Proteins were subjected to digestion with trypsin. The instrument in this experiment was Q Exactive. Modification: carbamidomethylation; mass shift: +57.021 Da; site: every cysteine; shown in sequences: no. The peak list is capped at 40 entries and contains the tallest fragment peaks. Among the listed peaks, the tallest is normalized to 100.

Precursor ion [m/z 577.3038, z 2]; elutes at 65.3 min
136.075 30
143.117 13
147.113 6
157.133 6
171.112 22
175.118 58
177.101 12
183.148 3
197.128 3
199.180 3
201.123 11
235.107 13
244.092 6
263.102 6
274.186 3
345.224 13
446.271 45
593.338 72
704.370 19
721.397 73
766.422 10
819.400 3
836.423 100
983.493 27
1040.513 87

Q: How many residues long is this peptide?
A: Residue count: 10.

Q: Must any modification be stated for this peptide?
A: The answer is no.

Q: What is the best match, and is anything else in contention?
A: LGFDQFTAVR
Reliability: very strong, 99%
Competing matches: none

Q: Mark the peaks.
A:
| m/z | ion |
|---|---|
| 143.117 | a2 |
| 171.112 | b2 |
| 175.118 | y1 |
| 235.107 | int. FD-CO |
| 244.092 | int. DQ |
| 263.102 | int. FD |
| 274.186 | y2 |
| 345.224 | y3 |
| 446.271 | y4 |
| 593.338 | y5 |
| 704.370 | y6-NH3 |
| 721.397 | y6 |
| 819.400 | y7-NH3 |
| 836.423 | y7 |
| 983.493 | y8 |
| 1040.513 | y9 |

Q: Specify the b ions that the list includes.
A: b2.

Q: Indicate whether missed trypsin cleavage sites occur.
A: No.

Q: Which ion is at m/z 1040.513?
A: m/z 1040.513 is y9: the last 9 residues (GFDQFTAVR), charge 1+.